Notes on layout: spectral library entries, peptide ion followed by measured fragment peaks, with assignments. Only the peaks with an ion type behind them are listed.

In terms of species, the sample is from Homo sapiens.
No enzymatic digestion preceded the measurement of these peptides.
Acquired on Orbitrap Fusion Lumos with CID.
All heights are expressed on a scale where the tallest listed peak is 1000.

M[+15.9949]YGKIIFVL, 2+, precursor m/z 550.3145
231.17 75 y2
283.11 65 a2
378.24 70 y3
435.23 81 b7^2
484.77 1000 b8^2
518.31 63 p-CH4SO^2
609.31 30 b5
722.39 217 b6
789.52 142 y7
869.46 423 b7
968.53 141 b8
Reliability: almost certain, 99%

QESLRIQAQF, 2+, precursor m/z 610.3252
200.10 142 QA internal
240.10 72 b2-H2O
276.13 148 y2-H2O
277.12 105 y2-NH3
294.14 119 y2
348.15 72 y3-NH3
365.18 245 y3
419.23 61 b7-H2O^2
419.73 48 b7-NH3^2
440.21 41 b4-H2O
441.25 77 IQAQ internal
454.75 99 b8-H2O^2
455.24 217 b8-NH3^2
463.76 96 b8^2
493.24 128 y4
518.78 1000 b9-H2O^2
527.79 639 b9^2
709.40 56 b6-H2O
710.38 225 b6-NH3
727.41 151 b6
762.43 137 y6
837.46 141 b7-H2O
838.44 872 b7-NH3
855.47 440 b7
875.51 50 y7
908.49 140 b8-H2O
909.48 350 b8-NH3
926.51 271 b8
962.54 325 y8
1037.54 332 b9-NH3
Reliability: almost certain, 99%

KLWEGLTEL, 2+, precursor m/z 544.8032
203.10 41 TE-CO internal
213.09 19 TE-H2O internal
231.10 202 TE internal
242.19 48 b2
243.13 193 y2-H2O
261.14 64 y2
344.18 68 y3-H2O
362.19 429 y3
401.20 85 EGLT internal
405.73 29 b7-H2O^2
414.73 29 b7^2
428.27 226 b3
470.25 328 b8-H2O^2
475.27 20 y4
479.25 172 b8^2
514.29 112 y5-H2O
539.30 26 b4-H2O
557.31 212 b4
614.33 47 b5
643.33 24 y6-H2O
661.34 245 y6
727.41 974 b6
810.45 42 b7-H2O
828.46 501 b7
847.42 132 y7
939.50 38 b8-H2O
942.49 41 y8-H2O
957.50 1000 b8
Reliability: almost certain, 99%